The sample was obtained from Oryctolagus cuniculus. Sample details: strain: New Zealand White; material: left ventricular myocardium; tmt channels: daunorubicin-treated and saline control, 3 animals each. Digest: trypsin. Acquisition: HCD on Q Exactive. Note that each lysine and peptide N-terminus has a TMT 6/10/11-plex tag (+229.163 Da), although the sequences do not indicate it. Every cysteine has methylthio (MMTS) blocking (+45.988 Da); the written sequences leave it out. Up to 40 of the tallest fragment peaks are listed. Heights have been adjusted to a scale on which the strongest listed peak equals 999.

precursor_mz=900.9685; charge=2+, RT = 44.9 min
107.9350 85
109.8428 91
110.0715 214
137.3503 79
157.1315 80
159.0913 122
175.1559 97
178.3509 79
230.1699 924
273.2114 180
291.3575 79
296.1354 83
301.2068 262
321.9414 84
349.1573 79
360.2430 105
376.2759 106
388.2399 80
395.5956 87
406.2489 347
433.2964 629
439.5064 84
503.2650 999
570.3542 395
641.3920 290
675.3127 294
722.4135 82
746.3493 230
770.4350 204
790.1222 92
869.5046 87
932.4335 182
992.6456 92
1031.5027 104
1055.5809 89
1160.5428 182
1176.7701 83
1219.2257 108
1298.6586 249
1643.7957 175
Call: ASN(deam)GDAWVEAHGK
Confidence: 0.99
Close rivals: -
Modifications: deamidation on N3; Elemental formula: C73[13C]8H123N19[15N]2O25; Mass error: +0.9 ppm; Share of listed intensity explained: 75%; Bonds covered: 11 of 12; Protein: Stress-70 protein, mitochondrial (HSPA9, G1SRF7); Organism: Oryctolagus cuniculus; Neutral mass: 1799.922 Da
Fragment assignments: 110.07 = H immonium, 159.09 = W immonium, 230.17 = cleaved tag, 273.21 = a1, 301.21 = b1, 360.24 = a2, 376.28 = y1, 388.24 = b2, 433.30 = y2, 503.27 = b3, 570.35 = y3, 641.39 = y4, 675.31 = b5, 746.35 = b6, 770.44 = y5, 869.50 = y6, 932.43 = b7, 1031.50 = b8, 1055.58 = y7, 1160.54 = b9, 1298.66 = y10